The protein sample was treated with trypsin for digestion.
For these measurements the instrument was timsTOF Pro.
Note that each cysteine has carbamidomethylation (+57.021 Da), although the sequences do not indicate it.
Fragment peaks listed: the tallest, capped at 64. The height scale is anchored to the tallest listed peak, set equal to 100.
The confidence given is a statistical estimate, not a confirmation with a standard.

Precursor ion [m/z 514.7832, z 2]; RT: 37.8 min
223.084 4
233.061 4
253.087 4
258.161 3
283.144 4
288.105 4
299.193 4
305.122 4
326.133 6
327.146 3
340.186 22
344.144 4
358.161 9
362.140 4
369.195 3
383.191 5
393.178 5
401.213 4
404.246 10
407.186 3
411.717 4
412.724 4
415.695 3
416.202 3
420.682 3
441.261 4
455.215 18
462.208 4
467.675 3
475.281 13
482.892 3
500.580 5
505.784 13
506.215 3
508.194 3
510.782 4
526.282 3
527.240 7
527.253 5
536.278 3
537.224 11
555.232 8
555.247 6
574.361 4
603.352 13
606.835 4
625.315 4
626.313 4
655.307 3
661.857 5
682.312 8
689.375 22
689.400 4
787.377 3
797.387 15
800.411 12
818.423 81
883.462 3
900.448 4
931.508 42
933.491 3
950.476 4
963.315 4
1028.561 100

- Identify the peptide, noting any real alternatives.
  1) PIEDVAGTVK	0.99

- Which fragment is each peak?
  y4	404.246
y5	475.281
y6	574.361
y7	689.375
y8	818.423
y9	931.508
b3	340.186
b4	455.215
b6	625.315
y8-H2O	800.411
b5-H2O	536.278
p-H2O++	505.784
p	1028.561
int(EDV-H2O)	326.133
int(EDV)	344.144
int(IED)	358.161

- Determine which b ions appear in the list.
  b3, b4 and b6.

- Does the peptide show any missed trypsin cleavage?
  It has none.